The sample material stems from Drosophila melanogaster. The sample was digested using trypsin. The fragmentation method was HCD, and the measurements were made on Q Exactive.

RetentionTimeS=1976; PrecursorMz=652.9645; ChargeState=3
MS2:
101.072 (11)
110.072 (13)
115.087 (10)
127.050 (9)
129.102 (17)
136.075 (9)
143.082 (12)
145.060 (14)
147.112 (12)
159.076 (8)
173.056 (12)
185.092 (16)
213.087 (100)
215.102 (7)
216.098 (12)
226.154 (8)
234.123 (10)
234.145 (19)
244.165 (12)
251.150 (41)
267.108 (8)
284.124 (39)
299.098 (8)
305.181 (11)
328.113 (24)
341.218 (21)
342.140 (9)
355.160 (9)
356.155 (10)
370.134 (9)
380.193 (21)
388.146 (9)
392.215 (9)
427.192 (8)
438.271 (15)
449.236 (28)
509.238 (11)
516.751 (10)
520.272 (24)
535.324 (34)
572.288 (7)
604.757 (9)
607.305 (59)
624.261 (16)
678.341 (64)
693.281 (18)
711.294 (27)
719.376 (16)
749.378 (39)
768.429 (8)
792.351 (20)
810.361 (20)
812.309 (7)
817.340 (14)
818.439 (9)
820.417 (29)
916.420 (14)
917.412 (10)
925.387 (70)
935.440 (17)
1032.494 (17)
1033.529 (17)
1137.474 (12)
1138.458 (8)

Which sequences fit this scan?
LHEEDSVDPDAAASAGSASK, confident, 99%

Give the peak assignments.
147.112 → y1
234.145 → y2
305.181 → y3
392.215 → y4
449.236 → y5
520.272 → y6
607.305 → y7
678.341 → y8
749.378 → y9
820.417 → y10
935.440 → y11
1032.494 → y12
516.751 → y12++
251.150 → b2
380.193 → b3
509.238 → b4
624.261 → b5
711.294 → b6
810.361 → b7
925.387 → b8
1137.474 → b10
604.757 → b11++
129.102 → y1-H2O
693.281 → b6-H2O
792.351 → b7-H2O
115.087 → int AA-CO
127.050 → int GS-H2O
143.082 → int AA
145.060 → int GS
159.076 → int AS
185.092 → int DP-CO
213.087 → int DP
215.102 → int VD
216.098 → int SAG
267.108 → int HE
284.124 → int PDA
328.113 → int DPD
355.160 → int PDAA
110.072 → immonium H

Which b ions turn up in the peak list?
b2, b3, b4, b5, b6, b7, b8, b10 and b11.

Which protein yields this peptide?
peptidylprolyl isomerase (Moca-cyp, Q8IGV4), residues 943 to 962.

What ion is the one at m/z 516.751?
mz=516.751; ion=y12++; description=the last 12 residues (PDAAASAGSASK), charge 2+

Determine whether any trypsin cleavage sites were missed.
None.